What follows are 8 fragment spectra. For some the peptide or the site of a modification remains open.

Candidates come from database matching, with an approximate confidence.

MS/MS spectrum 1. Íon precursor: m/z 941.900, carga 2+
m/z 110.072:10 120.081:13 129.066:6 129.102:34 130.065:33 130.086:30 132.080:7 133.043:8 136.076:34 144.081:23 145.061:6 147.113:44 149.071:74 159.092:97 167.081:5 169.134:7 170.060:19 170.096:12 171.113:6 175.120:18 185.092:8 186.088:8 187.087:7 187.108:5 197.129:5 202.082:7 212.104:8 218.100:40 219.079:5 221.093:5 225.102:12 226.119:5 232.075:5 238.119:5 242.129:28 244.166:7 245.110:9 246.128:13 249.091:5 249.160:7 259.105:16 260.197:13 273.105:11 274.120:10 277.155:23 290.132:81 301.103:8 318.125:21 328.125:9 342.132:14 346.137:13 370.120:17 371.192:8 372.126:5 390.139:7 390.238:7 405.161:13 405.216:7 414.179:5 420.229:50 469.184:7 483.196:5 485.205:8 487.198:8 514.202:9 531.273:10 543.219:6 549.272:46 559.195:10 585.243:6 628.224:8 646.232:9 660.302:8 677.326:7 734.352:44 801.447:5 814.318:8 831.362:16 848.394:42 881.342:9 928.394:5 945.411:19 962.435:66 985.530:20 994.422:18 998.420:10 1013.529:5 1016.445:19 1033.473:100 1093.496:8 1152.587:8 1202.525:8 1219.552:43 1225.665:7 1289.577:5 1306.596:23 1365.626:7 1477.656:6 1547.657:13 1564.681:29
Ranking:
- WMSGNSWANNGQEC(cam)IK picked at isotope +1 (90%)
Peak labels: y1+ +K (147.113); y2+ +I (260.197); y3+ +C(cam) (420.229); y4+ +E (549.272); y5+ +Q (677.326); y6+ +G (734.352); y7+ +N (848.394); y8+ +N (962.435); y9+ +A (1033.473); y10+ +W (1219.552); y11+ +S (1306.596); y13+ +GN (1477.656); y14+ +S (1564.681); b2+ +WM (318.125); b3+ +S (405.161); y1-H2O+ (129.102); y1-NH3+ (130.086); y5-NH3+ (660.302); y7-NH3+ (831.362); y8-NH3+ (945.411); y9-NH3+ (1016.445); y10-NH3+ (1202.525); y14-NH3+ (1547.657); b5-NH3+ (559.195); b6-NH3+ (646.232); a2+ (290.132); int. SG (145.061); int. AN (186.088); int. NS (202.082); int. MS (219.079); int. SGN (259.105); int. SW (274.120); int. SGNS (346.137); immonium C(cam) (133.043); immonium W (159.092)

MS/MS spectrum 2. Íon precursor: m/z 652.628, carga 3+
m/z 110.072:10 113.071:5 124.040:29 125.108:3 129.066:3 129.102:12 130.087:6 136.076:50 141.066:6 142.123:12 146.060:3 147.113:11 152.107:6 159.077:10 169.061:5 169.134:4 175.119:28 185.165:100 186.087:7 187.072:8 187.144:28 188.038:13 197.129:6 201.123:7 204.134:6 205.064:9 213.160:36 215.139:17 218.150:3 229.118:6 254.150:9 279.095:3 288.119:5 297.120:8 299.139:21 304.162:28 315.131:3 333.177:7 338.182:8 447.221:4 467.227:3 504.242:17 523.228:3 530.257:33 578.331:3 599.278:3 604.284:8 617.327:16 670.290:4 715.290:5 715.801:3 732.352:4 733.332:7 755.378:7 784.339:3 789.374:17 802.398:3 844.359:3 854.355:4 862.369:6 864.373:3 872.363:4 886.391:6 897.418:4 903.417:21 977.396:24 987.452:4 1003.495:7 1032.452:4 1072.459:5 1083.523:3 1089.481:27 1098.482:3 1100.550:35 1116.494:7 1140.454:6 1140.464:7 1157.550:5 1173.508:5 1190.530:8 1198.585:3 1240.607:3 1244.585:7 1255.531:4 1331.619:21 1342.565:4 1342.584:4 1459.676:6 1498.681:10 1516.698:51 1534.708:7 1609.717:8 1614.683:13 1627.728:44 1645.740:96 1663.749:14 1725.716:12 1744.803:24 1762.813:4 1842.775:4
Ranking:
- IVEGQSSSSVERS(ph)PEER (95%)
Peak labels: y1+ +R (175.119); y2+ +E (304.162); y4+ +PE (530.257); y10+ (1255.531); y11+ +S (1342.565); y14+ +GQS (1614.683); y15++ +E (872.363); y16+ +V (1842.775); b2+ +IV (213.160); y5-H3PO4+ (599.278); y6-H3PO4+ (755.378); y10-H3PO4+ (1157.550); y11-H3PO4+ (1244.585); y12-H3PO4+ (1331.619); y13-H3PO4+ (1459.676); y14-H3PO4+ (1516.698); y15-H3PO4+ (1645.740); y15-H2O+ (1725.716); y16-H3PO4+ (1744.803); a2+ (185.165); int. EG-CO (159.077); int. EG-H2O (169.061); int. GQ (186.087); int. EG (187.072); int. VE-CO (201.123); int. VE (229.118); int. EGQ-H2O (297.120); int. EGQ (315.131)

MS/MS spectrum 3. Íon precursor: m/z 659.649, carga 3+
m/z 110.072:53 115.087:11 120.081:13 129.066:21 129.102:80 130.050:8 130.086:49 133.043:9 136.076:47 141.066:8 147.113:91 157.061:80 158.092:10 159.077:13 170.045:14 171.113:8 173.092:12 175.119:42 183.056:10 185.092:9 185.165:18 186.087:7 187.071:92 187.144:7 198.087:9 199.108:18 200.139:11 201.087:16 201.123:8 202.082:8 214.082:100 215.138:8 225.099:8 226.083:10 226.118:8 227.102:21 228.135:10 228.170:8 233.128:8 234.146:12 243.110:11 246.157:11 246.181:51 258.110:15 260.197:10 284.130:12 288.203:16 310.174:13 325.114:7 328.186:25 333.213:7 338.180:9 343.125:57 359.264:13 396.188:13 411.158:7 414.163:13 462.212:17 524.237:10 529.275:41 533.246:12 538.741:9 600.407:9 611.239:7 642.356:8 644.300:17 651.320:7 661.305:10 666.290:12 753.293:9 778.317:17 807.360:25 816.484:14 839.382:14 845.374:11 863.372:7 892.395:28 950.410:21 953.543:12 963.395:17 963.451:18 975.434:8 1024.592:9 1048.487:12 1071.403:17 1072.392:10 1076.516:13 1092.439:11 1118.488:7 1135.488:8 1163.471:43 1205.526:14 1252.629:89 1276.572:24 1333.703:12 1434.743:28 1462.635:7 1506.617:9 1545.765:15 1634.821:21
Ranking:
- (fo)-GAGEAETGHDAHTDQLLVK (90%)
Peak labels: y1+ +K (147.113); y2+ +V (246.181); y3+ +L (359.264); y5+ +QL (600.407); y7+ +TD (816.484); y8+ +H (953.543); y13+ (1434.743); y15+ +AE (1634.821); b2+ +(fo)-GA (157.061); b3+ +G (214.082); b4+ +E (343.125); b5+ +A (414.163); b15++ (753.293); y1-H2O+ (129.102); y1-NH3+ (130.086); y2-H2O+ (228.170); y14-H2O+ (1545.765); b4-H2O+ (325.114); a2+ (129.066); a3+ (186.087); int. AGE (258.110); immonium H (110.072)

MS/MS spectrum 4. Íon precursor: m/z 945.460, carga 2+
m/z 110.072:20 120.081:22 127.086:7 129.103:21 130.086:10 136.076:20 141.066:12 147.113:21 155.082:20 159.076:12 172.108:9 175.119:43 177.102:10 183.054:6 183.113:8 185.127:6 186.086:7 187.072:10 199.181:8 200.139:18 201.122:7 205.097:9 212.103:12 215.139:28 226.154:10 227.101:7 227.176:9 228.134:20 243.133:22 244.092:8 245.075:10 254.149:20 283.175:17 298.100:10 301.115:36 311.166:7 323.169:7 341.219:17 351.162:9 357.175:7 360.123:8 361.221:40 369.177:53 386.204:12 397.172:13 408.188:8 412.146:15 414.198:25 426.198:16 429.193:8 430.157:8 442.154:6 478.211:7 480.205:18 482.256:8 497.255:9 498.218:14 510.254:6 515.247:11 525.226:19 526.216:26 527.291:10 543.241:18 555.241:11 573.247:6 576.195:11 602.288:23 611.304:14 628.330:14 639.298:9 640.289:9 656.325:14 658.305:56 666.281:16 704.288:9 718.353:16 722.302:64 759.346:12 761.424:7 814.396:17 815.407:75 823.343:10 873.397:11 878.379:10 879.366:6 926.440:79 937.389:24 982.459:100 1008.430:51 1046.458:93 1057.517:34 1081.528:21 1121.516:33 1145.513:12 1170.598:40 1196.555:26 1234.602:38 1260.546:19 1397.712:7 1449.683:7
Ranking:
- IEN(deam)ANILIANTPM(ox)DTDK (35%)
- LEN(deam)ANILIANTPM(ox)DTDK (35%)
- IENAN(deam)ILIANTPM(ox)DTDK (20%)
Peak labels for the first candidate: y1+ +K (147.113); y4+ +DTD (478.211); y6+ +PM(ox) (722.302); y7+ +T (823.343); y8+ +N (937.389); y9+ +A (1008.430); y10+ +I (1121.516); y11+ +L (1234.602); b2+ +IE (243.133); b4+ +N(deam)A (429.193); b5+ +N (543.241); b6+ +I (656.325); y1-H2O+ (129.103); y1-NH3+ (130.086); y6-CH4SO+ (658.305); y6-H2O+ (704.288); y7-CH4SO+ (759.346); y8-CH4SO+ (873.397); y10-CH4SO+ (1057.517); y11-CH4SO+ (1170.598); b5-H2O+ (525.226); b5-NH3+ (526.216); b6-NH3+ (639.298); a2+ (215.139); a5+ (515.247); a6+ (628.330); int. N(deam)AN (301.115); int. NIL (341.219); int. PM(ox)D (360.123); int. N(deam)ANI (414.198); int. EN(deam)AN (430.157); int. PM(ox)DTD (576.195)

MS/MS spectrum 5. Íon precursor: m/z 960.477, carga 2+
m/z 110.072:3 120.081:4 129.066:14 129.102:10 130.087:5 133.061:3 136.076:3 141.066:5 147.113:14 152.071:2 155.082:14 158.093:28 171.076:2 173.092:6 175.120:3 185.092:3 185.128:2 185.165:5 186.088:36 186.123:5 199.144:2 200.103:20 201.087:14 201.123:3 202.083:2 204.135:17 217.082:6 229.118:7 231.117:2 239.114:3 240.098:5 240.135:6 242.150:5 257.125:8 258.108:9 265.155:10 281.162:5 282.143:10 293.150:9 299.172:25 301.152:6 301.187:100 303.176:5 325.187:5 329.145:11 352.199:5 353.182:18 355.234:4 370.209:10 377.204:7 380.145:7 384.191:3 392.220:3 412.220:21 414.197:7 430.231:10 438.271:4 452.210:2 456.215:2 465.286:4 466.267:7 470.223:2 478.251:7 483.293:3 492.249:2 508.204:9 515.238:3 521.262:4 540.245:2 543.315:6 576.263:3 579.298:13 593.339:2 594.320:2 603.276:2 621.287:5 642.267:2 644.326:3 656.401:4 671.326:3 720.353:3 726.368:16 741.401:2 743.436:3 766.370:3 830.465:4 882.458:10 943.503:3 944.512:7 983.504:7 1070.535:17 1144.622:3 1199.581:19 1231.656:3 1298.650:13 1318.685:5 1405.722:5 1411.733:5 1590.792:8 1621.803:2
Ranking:
- NALDTSSSSLNSSLLEPGK (99%)
Peak labels: y1+ +K (147.113); y2+ +G (204.135); y3+ +P (301.187); y4+ +E (430.231); y5+ +L (543.315); y6+ +L (656.401); y7+ +S (743.436); y8+ +S (830.465); y9+ +N (944.512); y11+ +SL (1144.622); y12+ +S (1231.656); y13+ +S (1318.685); y14+ +S (1405.722); y16+ +DT (1621.803); b2+ +NA (186.088); b3+ +L (299.172); b4+ +D (414.197); y1-H2O+ (129.102); y1-NH3+ (130.087); y2-H2O+ (186.123); y4-H2O+ (412.220); b3-H2O+ (281.162); b3-NH3+ (282.143); a2+ (158.093); int. PG (155.082); int. AL (185.128); int. SL (201.123); int. NS (202.083); int. DT (217.082); int. LD (229.118)

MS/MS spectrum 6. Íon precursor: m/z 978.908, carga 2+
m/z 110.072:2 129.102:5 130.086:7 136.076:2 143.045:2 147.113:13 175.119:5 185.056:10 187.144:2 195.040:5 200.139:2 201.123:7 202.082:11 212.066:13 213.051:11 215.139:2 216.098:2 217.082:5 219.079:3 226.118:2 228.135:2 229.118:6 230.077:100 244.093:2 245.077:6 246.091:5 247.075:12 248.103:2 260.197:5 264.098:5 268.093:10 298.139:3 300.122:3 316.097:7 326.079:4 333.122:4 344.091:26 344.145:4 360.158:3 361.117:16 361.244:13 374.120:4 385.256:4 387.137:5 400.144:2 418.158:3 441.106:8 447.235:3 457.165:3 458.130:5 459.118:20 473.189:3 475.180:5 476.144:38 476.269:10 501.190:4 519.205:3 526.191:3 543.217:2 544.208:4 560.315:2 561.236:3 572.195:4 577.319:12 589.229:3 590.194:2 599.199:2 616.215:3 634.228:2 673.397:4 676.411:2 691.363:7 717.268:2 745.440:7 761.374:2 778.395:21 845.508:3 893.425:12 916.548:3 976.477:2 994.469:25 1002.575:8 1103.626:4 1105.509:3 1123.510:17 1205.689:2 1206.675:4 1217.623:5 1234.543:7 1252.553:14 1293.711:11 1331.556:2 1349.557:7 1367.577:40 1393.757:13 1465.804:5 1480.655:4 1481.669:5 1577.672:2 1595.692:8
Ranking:
- DNMDIDEETDSNTDTIK picked at isotope +1 (99%)
Peak labels: y1+ +K (147.113); y2+ +I (260.197); y3+ +T (361.244); y4+ +D (476.269); y5+ +T (577.319); y6+ +N (691.363); y7+ +S (778.395); y8+ +D (893.425); y9+ +T (994.469); y10+ +E (1123.510); y11+ +E (1252.553); y12+ +D (1367.577); y13+ +I (1480.655); y14+ +D (1595.692); b2+ +DN (230.077); b3+ +M (361.117); b4+ +D (476.144); b5+ +I (589.229); y1-H2O+ (129.102); y1-NH3+ (130.086); y7-NH3+ (761.374); y10-H2O+ (1105.509); y11-H2O+ (1234.543); y14-H2O+ (1577.672); b2-H2O+ (212.066); b2-NH3+ (213.051); b3-NH3+ (344.091); b4-H2O+ (458.130); b4-NH3+ (459.118); a2+ (202.082); a3+ (333.122); a5+ (561.236); int. TI-CO (187.144); int. DI-CO (201.123); int. TI (215.139); int. NT (216.098); int. TD (217.082); int. MD-CO (219.079); int. DI (229.118); int. DE (245.077); int. NM (246.091); int. MD (247.075); int. DID (344.145); int. MDI (360.158); int. DEE (374.120); int. TDSN (418.158); int. DIDE (473.189); y13+ M+1 (1481.669)

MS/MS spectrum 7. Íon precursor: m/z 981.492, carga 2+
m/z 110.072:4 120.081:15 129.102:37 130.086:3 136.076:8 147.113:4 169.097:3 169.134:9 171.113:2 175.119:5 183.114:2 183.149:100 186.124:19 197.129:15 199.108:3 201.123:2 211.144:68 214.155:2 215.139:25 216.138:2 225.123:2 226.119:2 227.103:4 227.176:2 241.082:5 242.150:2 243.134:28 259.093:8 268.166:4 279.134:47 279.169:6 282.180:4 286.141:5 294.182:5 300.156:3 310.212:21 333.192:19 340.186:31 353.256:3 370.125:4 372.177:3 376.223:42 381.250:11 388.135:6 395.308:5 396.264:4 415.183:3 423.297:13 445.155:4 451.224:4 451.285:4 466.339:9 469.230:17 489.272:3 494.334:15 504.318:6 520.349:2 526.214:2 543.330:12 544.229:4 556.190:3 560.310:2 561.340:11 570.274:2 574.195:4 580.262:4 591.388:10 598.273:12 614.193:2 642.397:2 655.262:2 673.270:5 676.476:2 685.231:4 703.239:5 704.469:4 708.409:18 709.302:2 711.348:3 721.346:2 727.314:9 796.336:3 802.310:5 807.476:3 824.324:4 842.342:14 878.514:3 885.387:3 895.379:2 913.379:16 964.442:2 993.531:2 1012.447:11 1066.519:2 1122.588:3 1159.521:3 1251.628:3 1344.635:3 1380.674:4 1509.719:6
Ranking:
- IEPIEEEEDAVFGKPIF (99%)
Peak labels: y2+ +IF (279.169); y3+ +P (376.223); y4+ +K (504.318); y5+ +G (561.340); y6+ +F (708.409); y7+ +V (807.476); y8+ +A (878.514); y10+ +ED (1122.588); y11+ +E (1251.628); y12+ +E (1380.674); y13+ +E (1509.719); b2+ +IE (243.134); b3+ +P (340.186); b2-H2O+ (225.123); a2+ (215.139); int. DAV (286.141); int. FGK (333.192); int. EEE-H2O (370.125); int. IEE (372.177); int. EEE (388.135); int. EDAV (415.183); int. EEDA (445.155); int. EPIE (469.230); int. PIEEE (598.273); int. PIEEEE (727.314); immonium F (120.081)

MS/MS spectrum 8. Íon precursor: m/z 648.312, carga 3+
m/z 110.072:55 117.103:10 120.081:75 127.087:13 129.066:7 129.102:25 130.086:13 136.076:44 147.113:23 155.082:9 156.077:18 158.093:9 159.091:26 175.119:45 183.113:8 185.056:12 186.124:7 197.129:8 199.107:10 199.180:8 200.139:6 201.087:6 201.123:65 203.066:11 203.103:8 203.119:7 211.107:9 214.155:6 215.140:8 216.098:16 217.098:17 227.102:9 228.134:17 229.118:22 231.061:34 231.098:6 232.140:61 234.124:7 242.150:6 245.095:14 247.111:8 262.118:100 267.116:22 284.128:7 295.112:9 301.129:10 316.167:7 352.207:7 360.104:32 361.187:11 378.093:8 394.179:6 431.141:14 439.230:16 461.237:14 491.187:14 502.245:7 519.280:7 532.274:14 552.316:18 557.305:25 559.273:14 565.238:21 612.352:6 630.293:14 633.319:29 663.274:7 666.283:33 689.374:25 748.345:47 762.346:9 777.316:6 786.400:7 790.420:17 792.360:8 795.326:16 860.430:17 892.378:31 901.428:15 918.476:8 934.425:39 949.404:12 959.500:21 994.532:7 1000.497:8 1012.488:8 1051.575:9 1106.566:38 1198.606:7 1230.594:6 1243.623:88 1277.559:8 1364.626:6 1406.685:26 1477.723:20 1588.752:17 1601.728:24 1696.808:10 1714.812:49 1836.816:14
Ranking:
- DLLNRPSPTGPETGW(diox)DR (85%)
Peak labels: y1+ +R (175.119); y4+ +GW(diox)D (565.238); y5+ +T (666.283); y6+ +E (795.326); y7+ +P (892.378); y8+ +G (949.404); y14+ (1601.728); y15+ +L (1714.812); b2+ +DL (229.118); b5+ +LNR (612.352); b9+ (994.532); y1-NH3+ (158.093); y3-NH3+ (491.187); y6-H2O+ (777.316); y14-H2O++ (792.360); y15-H2O+ (1696.808); b2-H2O+ (211.107); a2+ (201.123); immonium W (159.091)

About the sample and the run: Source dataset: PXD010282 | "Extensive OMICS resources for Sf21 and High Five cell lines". Species listed for the study: Spodoptera frugiperda and Trichoplusia ni. The proteins had been digested by trypsin. Processing: isotope clusters collapsed and converted to charge 1; other peaks left as measured.